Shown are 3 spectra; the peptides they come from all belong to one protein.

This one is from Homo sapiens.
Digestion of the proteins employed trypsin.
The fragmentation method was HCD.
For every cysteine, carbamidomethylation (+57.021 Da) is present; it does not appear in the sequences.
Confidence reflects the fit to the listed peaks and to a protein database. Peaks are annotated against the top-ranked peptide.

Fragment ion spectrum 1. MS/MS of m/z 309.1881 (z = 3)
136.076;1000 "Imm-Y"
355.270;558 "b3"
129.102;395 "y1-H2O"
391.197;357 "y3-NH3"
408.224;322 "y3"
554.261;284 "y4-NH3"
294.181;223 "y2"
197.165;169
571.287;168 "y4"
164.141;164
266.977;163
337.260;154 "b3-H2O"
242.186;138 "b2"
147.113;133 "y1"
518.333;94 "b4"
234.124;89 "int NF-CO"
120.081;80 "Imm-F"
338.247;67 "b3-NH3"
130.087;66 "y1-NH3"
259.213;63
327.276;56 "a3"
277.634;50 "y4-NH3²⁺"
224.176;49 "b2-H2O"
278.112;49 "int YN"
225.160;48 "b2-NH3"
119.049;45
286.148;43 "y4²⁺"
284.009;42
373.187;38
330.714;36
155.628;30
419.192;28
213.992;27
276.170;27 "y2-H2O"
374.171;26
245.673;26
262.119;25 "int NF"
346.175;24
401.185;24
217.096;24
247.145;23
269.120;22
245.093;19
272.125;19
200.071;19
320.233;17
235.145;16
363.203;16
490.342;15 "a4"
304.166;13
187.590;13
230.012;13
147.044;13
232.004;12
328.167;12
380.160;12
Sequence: KLIYNFK - firm, 99%

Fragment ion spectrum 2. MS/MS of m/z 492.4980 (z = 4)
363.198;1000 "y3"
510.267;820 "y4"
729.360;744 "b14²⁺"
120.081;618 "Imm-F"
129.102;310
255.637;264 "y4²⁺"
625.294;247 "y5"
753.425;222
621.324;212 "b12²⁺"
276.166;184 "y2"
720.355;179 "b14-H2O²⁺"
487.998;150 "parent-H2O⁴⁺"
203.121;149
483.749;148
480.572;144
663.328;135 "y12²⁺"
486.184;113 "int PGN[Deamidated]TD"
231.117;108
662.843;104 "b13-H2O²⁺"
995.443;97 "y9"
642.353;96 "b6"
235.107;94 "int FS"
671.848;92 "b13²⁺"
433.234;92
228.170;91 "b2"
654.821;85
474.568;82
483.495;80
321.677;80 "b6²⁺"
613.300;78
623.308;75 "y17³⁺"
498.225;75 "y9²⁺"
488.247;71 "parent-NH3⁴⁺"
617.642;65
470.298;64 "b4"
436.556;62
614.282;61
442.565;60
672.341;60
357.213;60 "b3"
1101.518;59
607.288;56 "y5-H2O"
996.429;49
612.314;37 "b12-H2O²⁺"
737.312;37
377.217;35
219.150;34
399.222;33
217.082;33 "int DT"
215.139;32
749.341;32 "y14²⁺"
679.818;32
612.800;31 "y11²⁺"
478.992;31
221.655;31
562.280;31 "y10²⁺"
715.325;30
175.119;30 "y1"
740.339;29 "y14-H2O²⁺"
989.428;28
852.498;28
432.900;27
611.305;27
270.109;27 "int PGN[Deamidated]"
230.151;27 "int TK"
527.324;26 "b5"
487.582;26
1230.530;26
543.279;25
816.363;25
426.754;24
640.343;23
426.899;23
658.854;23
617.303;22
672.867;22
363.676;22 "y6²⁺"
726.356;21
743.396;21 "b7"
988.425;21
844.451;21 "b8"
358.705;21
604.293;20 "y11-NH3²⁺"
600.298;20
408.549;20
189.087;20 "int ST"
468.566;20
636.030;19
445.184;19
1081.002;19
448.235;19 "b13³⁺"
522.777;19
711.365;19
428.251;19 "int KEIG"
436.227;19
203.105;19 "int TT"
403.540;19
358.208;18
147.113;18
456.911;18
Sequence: VKEIGDTTKPGN[Deamidated]TDFSTR - firm, 99%

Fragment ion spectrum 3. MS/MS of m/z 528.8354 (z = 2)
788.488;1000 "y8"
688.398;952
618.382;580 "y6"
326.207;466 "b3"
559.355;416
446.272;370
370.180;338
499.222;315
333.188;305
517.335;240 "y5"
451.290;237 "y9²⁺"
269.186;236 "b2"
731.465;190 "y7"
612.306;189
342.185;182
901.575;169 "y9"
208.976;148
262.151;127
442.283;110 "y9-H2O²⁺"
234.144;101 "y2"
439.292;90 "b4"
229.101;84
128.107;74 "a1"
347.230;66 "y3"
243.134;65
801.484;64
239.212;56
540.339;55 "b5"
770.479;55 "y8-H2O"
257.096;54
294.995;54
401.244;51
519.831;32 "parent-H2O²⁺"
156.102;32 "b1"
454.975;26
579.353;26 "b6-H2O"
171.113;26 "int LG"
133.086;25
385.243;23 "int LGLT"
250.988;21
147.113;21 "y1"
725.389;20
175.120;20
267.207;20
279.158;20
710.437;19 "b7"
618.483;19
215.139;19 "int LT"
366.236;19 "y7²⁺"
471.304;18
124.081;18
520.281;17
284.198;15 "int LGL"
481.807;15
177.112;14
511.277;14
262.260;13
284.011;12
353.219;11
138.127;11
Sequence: [Acetyl]-LLGLTGLLSK - firm, 99%

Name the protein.
Signal-regulatory protein delta (SIRPD, Q9H106).

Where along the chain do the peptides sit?
KLIYNFK (73-79), VKEIGDTTKPGNTDFSTR (86-103), LLGLTGLLSK (188-197).

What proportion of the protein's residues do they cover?
35 of 197 amino acid residues (18%).